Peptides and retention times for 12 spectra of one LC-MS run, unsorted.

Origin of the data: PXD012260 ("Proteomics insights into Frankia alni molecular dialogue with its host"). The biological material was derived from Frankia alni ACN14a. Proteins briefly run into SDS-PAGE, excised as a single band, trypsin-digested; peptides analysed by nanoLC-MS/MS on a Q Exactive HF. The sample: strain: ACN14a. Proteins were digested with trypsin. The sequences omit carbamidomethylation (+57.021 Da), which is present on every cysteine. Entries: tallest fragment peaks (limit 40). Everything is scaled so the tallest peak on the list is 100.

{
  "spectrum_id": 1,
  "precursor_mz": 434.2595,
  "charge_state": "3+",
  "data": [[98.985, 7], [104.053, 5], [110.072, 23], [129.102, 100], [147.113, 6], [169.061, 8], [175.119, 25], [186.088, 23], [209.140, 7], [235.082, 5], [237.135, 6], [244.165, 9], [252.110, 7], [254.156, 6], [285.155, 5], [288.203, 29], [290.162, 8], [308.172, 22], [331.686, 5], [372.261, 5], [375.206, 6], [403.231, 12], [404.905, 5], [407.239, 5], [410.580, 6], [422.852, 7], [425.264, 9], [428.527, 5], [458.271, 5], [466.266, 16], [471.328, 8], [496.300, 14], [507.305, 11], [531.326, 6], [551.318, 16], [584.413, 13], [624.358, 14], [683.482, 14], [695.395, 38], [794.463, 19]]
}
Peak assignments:
| m/z | ion |
|---|---|
| 175.119 | y1 +R |
| 288.203 | y2 +L |
| 425.264 | y3 +H |
| 496.300 | y4 +A |
| 624.358 | y5 +Q |
| 695.395 | y6 +A |
| 794.463 | y7 +V |
| 466.266 | y8 2+ +H |
| 551.318 | y10 2+ +GL |
| 410.580 | y11 3+ +K |
| 507.305 | b5 |
| 254.156 | b5 2+ |
| 209.140 | internal-HV-CO |
| 237.135 | internal-HV |
| 308.172 | internal-GLH |
| 407.239 | internal-GLHV |
| 110.072 | imm(H) |
Leading candidate: AKGLHVAQAHLR
Match probability: 99%
Eluted at 13.4 min

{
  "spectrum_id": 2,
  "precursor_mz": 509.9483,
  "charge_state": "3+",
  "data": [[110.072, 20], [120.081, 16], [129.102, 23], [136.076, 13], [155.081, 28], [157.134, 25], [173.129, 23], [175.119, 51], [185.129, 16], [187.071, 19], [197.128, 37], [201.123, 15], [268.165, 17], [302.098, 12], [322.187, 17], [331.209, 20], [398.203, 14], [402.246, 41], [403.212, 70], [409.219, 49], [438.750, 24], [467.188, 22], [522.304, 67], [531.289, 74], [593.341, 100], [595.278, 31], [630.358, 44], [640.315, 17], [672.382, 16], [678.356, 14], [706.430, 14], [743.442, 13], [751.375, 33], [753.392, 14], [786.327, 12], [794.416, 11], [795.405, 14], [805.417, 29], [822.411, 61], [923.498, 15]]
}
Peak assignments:
| m/z | ion |
|---|---|
| 175.119 | y1 +R |
| 409.219 | y3 +SF |
| 522.304 | y4 +L |
| 593.341 | y5 +A |
| 706.430 | y6 +L |
| 185.129 | b2 +LA |
| 322.187 | b3 +H |
| 751.375 | b8 |
| 822.411 | b9 +A |
| 157.134 | a2 |
| 794.416 | a9 |
| 173.129 | internal-SI-CO |
| 187.071 | internal-DA |
| 201.123 | internal-SI |
| 110.072 | imm(H) |
| 120.081 | imm(F) |
Leading candidate: LAHGGSIDALALSFR
Match probability: 99%
Likely interfering peptide: AQDDAVGELVEAGVR/3 at m/z 510.26, with y3 331.209, y4 402.246, y5 531.289, y6 630.358, y7 743.442, b8 786.327
Eluted at 48.8 min

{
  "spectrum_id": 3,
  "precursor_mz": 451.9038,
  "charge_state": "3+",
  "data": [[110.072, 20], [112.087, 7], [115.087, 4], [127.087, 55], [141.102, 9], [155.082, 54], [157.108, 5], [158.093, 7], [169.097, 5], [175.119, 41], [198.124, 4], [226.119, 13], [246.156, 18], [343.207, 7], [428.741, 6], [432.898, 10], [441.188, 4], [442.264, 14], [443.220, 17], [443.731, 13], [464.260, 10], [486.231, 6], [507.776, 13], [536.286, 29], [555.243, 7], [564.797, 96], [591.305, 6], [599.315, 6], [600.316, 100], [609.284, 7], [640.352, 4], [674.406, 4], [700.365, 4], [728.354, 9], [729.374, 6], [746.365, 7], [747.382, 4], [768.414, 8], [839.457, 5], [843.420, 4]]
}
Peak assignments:
| m/z | ion |
|---|---|
| 175.119 | y1 +R |
| 246.156 | y2 +A |
| 343.207 | y3 +P |
| 428.741 | y9 2+ |
| 464.260 | y10 2+ +A |
| 507.776 | y11 2+ +S |
| 536.286 | y12 2+ +G |
| 564.797 | y13 2+ +G |
| 600.316 | y14 2+ +A |
| 432.898 | y15 3+ +P |
| 155.082 | b2 +GP |
| 226.119 | b3 +A |
| 157.108 | y1-H2O |
| 158.093 | y1-NH3 |
| 640.352 | y6-NH3 |
| 768.414 | y8-NH3 |
| 591.305 | y14-H2O 2+ |
| 127.087 | a2 |
| 198.124 | a3 |
| 141.102 | internal-PA-CO |
| 169.097 | internal-PA |
| 112.087 | imm(R-NH3) |
Leading candidate: GPAGGSAAGASARPAR
Match probability: 99%
Eluted at 8.7 min

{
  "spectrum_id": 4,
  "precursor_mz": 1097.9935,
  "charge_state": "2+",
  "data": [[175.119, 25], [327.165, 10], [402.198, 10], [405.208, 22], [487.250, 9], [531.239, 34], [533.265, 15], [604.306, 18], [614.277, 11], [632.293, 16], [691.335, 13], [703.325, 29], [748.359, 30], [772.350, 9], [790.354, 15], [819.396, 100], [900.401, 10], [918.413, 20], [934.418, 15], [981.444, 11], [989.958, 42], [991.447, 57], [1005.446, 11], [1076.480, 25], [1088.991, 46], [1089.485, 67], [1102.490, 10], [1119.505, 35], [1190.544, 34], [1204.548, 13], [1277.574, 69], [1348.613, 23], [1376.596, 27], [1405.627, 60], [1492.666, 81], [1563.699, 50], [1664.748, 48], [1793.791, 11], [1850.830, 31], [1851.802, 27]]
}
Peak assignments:
| m/z | ion |
|---|---|
| 175.119 | y1 +R |
| 405.208 | y3 +TE |
| 533.265 | y4 +Q |
| 604.306 | y5 +A |
| 691.335 | y6 +S |
| 748.359 | y7 +G |
| 819.396 | y8 +A |
| 934.418 | y9 +D |
| 991.447 | y10 +G |
| 1119.505 | y11 +Q |
| 1190.544 | y12 +A |
| 1277.574 | y13 +S |
| 1348.613 | y14 +A |
| 1405.627 | y15 +G |
| 1492.666 | y16 +S |
| 1563.699 | y17 +A |
| 1664.748 | y18 +T |
| 1793.791 | y19 +E |
| 1850.830 | y20 +G |
| 989.958 | y21 2+ +K |
| 402.198 | b4 |
| 531.239 | b5 +E |
| 632.293 | b6 +T |
| 703.325 | b7 +A |
| 790.354 | b8 +S |
| 918.413 | b10 +GA |
| 1005.446 | b11 +S |
| 1076.480 | b12 +A |
| 1204.548 | b13 +Q |
| 1376.596 | b15 +GD |
| 1102.490 | y11-NH3 |
| 981.444 | y21-NH3 2+ |
| 327.165 | b3-H2O |
| 614.277 | b6-H2O |
| 772.350 | b8-H2O |
| 900.401 | b10-H2O |
| 1088.991 | prec-H2O 2+ |
| 1089.485 | prec-NH3 2+ |
Leading candidate: TDKGETASGASAQGDAGSAQTER
Match probability: 99%
Eluted at 10.6 min

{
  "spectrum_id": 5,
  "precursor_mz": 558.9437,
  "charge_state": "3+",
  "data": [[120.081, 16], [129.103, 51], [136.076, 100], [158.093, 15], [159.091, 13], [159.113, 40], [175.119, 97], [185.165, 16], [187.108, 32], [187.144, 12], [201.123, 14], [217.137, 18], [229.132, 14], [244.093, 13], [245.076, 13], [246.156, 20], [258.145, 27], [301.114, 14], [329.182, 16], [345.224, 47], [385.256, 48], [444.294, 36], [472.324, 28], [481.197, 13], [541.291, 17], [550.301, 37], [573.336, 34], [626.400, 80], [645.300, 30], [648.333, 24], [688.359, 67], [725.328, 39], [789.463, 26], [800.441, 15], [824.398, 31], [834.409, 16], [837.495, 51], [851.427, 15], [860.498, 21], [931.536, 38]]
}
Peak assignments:
| m/z | ion |
|---|---|
| 175.119 | y1 +R |
| 246.156 | y2 +A |
| 345.224 | y3 +V |
| 444.294 | y4 +V |
| 573.336 | y5 +E |
| 688.359 | y6 +D |
| 851.427 | y7 +Y |
| 725.328 | b6 |
| 824.398 | b7 +V |
| 158.093 | y1-NH3 |
| 229.132 | y2-NH3 |
| 217.137 | a2 |
| 245.076 | internal-ED |
| 136.076 | imm(Y) |
Leading candidate: MIVHEDVYDEVVAR
Match probability: 99%
Likely interfering peptide: SVAAYPVAALR/2 at m/z 559.32, with b2 187.108, b3 258.145, b4 329.182, y6 626.400, y7 789.463, y8 860.498, y9 931.536
Eluted at 41.0 min

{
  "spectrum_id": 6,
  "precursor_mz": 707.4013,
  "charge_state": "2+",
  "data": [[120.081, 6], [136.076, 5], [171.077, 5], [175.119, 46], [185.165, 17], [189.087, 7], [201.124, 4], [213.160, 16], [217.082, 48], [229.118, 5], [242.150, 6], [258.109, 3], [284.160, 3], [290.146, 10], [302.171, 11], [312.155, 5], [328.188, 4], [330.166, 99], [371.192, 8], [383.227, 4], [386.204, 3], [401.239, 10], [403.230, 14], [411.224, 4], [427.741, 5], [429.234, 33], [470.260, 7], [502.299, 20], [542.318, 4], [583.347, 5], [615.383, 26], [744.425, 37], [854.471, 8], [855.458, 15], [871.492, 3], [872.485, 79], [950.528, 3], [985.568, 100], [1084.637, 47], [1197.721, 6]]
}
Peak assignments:
| m/z | ion |
|---|---|
| 175.119 | y1 +R |
| 290.146 | y2 +D |
| 403.230 | y3 +I |
| 502.299 | y4 +V |
| 615.383 | y5 +I |
| 744.425 | y6 +E |
| 872.485 | y7 +Q |
| 985.568 | y8 +I |
| 1084.637 | y9 +V |
| 1197.721 | y10 +I |
| 217.082 | b2 +TD |
| 330.166 | b3 +I |
| 429.234 | b4 +V |
| 542.318 | b5 +I |
| 386.204 | y3-NH3 |
| 854.471 | y7-H2O |
| 855.458 | y7-NH3 |
| 427.741 | y7-H2O 2+ |
| 312.155 | b3-H2O |
| 411.224 | b4-H2O |
| 189.087 | a2 |
| 302.171 | a3 |
| 401.239 | a4 |
| 185.165 | internal-IV-CO |
| 201.124 | internal-DI-CO |
| 213.160 | internal-IV |
| 229.118 | internal-DI |
| 242.150 | internal-IQ |
| 258.109 | internal-QE |
| 328.188 | internal-DIV |
| 371.192 | internal-IQE |
| 470.260 | internal-VIQE |
Leading candidate: TDIVIQEIVIDR
Match probability: 99%
Eluted at 54.5 min

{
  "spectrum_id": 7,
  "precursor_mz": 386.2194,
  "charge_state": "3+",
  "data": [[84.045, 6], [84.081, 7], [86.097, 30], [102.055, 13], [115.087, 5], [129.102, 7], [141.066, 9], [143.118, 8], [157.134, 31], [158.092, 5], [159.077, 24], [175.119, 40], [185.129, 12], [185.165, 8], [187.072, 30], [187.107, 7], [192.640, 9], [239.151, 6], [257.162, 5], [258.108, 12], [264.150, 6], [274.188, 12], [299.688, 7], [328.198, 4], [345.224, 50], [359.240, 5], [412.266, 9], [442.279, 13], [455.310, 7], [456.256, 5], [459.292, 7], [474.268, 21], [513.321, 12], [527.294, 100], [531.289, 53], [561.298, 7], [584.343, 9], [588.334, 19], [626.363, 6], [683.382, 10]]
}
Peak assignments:
| m/z | ion |
|---|---|
| 175.119 | y1 +R |
| 274.188 | y2 +V |
| 345.224 | y3 +A |
| 474.268 | y4 +E |
| 531.289 | y5 +G |
| 412.266 | b4 |
| 527.294 | b5 +D |
| 264.150 | b5 2+ |
| 626.363 | b6 +V |
| 683.382 | b7 +G |
| 158.092 | y1-NH3 |
| 257.162 | y2-NH3 |
| 328.198 | y3-NH3 |
| 456.256 | y4-H2O |
| 239.151 | b2-NH3 |
| 159.077 | internal-GE-CO |
| 187.072 | internal-GE |
| 258.108 | internal-GEA |
| 84.045 | imm(E-H2O) |
| 102.055 | imm(E) |
Leading candidate: VRGVDVGEAVR
Match probability: 99%
Eluted at 23.0 min

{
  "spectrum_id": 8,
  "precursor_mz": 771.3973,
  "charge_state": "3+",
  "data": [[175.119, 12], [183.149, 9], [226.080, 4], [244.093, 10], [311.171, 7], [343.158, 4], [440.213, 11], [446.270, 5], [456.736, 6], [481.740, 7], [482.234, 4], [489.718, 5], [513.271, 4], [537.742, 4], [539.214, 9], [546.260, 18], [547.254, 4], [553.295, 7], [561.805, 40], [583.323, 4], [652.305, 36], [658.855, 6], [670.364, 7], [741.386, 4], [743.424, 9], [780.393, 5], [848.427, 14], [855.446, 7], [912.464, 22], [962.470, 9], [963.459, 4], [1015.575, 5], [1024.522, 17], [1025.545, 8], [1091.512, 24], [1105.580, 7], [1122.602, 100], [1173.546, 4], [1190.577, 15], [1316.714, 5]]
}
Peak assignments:
| m/z | ion |
|---|---|
| 175.119 | y1 +R |
| 446.270 | y4 +GLT |
| 670.364 | y6 +SH |
| 855.446 | y8 +NA |
| 912.464 | y9 +G |
| 456.736 | y9 2+ |
| 1025.545 | y10 +L |
| 1122.602 | y11 +P |
| 561.805 | y11 2+ |
| 652.305 | b6 |
| 848.427 | b8 +PV |
| 962.470 | b9 +N |
| 481.740 | b9 2+ |
| 1091.512 | b10 +E |
| 546.260 | b10 2+ |
| 1190.577 | b11 +V |
| 1105.580 | y11-NH3 |
| 553.295 | y11-NH3 2+ |
| 537.742 | b10-NH3 2+ |
| 1173.546 | b11-NH3 |
| 226.080 | internal-NE-H2O |
| 244.093 | internal-NE |
| 311.171 | internal-PVN |
| 343.158 | internal-VNE |
| 440.213 | internal-PVNE |
Leading candidate: GTDHQLPVNEVPLGNASHGLTR
Match probability: 99%
Eluted at 37.3 min

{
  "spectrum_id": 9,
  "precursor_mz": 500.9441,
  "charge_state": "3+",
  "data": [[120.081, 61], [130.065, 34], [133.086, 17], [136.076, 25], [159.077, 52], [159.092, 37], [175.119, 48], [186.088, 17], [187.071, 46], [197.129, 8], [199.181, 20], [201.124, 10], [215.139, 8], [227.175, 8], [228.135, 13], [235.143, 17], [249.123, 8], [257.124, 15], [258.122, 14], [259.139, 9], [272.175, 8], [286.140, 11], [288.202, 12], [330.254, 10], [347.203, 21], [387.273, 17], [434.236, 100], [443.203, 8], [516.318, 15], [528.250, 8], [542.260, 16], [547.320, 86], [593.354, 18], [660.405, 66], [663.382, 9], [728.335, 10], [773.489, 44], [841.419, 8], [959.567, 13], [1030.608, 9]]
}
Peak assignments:
| m/z | ion |
|---|---|
| 175.119 | y1 +R |
| 347.203 | y3 +AT |
| 434.236 | y4 +S |
| 547.320 | y5 +L |
| 660.405 | y6 +L |
| 773.489 | y7 +L |
| 959.567 | y8 +W |
| 1030.608 | y9 +A |
| 187.071 | b2 +DA |
| 286.140 | b3 +V |
| 542.260 | b6 +GQA |
| 728.335 | b7 +W |
| 841.419 | b8 +L |
| 259.139 | y2-NH3 |
| 159.077 | a2 |
| 186.088 | internal-GQ |
| 199.181 | internal-LL-CO |
| 201.124 | internal-LS |
| 227.175 | internal-LL |
| 228.135 | internal-AVG |
| 257.124 | internal-GQA |
| 258.122 | internal-AW |
| 443.203 | internal-GQAW |
| 159.092 | imm(W) |
Leading candidate: DAVGQAWLLLSATR
Match probability: 99%
Eluted at 59.8 min

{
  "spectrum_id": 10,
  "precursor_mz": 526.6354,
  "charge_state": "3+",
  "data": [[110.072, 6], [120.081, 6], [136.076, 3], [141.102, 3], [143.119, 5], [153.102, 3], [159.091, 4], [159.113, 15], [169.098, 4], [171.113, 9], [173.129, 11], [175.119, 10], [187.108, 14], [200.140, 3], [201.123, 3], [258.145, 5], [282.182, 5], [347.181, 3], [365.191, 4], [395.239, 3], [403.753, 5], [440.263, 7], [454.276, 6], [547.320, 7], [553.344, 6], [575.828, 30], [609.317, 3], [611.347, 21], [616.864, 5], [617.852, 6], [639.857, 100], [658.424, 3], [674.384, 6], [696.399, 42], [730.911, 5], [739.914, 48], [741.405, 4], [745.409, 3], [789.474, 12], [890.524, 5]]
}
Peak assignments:
| m/z | ion |
|---|---|
| 175.119 | y1 +R |
| 440.263 | y4 +PAP |
| 403.753 | y7 2+ +PLR |
| 454.276 | y8 2+ +T |
| 547.320 | y9 2+ +W |
| 575.828 | y10 2+ +G |
| 611.347 | y11 2+ +A |
| 639.857 | y12 2+ +G |
| 696.399 | y13 2+ +L |
| 739.914 | y14 2+ +S |
| 187.108 | b2 +VS |
| 789.474 | y7-NH3 |
| 395.239 | y7-NH3 2+ |
| 890.524 | y8-NH3 |
| 730.911 | y14-H2O 2+ |
| 169.098 | b2-H2O |
| 282.182 | b3-H2O |
| 159.113 | a2 |
| 143.119 | internal-LG-CO |
| 171.113 | internal-LG |
| 173.129 | internal-SL-CO |
| 201.123 | internal-SL |
| 258.145 | internal-SLG |
| 159.091 | imm(W) |
Leading candidate: VSLGAGWTPLRPAPR
Match probability: 99%
Eluted at 43.2 min

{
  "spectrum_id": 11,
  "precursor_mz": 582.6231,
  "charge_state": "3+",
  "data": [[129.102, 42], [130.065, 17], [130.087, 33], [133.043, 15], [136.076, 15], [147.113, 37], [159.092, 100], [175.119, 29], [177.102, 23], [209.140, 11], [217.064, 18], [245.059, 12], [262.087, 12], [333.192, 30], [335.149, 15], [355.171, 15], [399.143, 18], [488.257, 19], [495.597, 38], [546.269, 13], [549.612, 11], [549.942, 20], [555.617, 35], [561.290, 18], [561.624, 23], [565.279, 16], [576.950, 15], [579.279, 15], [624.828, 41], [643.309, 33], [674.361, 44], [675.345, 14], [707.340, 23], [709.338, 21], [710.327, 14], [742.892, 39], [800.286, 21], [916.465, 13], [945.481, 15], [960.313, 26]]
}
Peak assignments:
| m/z | ion |
|---|---|
| 147.113 | y1 +K |
| 333.192 | y2 +W |
| 945.481 | y8 |
| 624.828 | y10 2+ +FR |
| 674.361 | y11 2+ +V |
| 742.892 | y12 2+ +H |
| 495.597 | y12 3+ |
| 262.087 | b2 +M[Oxidation]N |
| 399.143 | b3 +H |
| 579.279 | b10 2+ |
| 643.309 | b11 2+ +Q |
| 707.340 | b12 2+ +Q |
| 129.102 | y1-H2O |
| 130.087 | y1-NH3 |
| 245.059 | b2-NH3 |
| 335.149 | b3-CH4SO |
| 561.290 | prec-CH4SO 3+ |
| 576.950 | prec-NH3 3+ |
| 159.092 | imm(W) |
| 561.624 | prec-CH4SO 3+ isotope |
Leading candidate: M[Oxidation]NHVFRPTSAQQWK
Match probability: 99%
Eluted at 22.2 min

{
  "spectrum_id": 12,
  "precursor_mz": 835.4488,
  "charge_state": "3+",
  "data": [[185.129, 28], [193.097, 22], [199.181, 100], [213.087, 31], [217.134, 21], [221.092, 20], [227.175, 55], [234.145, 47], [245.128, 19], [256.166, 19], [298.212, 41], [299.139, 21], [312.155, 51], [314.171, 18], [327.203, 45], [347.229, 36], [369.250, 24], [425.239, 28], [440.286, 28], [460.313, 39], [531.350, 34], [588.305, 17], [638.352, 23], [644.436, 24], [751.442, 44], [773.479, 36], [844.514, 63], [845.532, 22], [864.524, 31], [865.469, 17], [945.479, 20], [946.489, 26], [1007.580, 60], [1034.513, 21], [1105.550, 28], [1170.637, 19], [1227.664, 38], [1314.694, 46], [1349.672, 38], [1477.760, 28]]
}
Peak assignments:
| m/z | ion |
|---|---|
| 234.145 | y2 +SK |
| 347.229 | y3 +L |
| 460.313 | y4 +L |
| 531.350 | y5 +A |
| 644.436 | y6 +L |
| 773.479 | y7 +E |
| 844.514 | y8 +A |
| 1007.580 | y9 +Y |
| 1170.637 | y10 +Y |
| 1227.664 | y11 +G |
| 1314.694 | y12 +S |
| 1477.760 | y13 +Y |
| 227.175 | b2 +II |
| 298.212 | b3 +A |
| 369.250 | b4 +A |
| 440.286 | b5 +A |
| 751.442 | b8 +PDV |
| 864.524 | b9 +L |
| 199.181 | a2 |
| 185.129 | internal-IA |
| 193.097 | internal-GY-CO |
| 213.087 | internal-PD |
| 221.092 | internal-GY |
| 256.166 | internal-IAA |
| 312.155 | internal-PDV |
| 314.171 | internal-AEL |
| 327.203 | internal-IAAA |
| 425.239 | internal-PDVL |
| 588.305 | internal-PDVLY |
Leading candidate: IIAAAPDVLYYSGYYAELALLSK
Match probability: 99%
Eluted at 60.2 min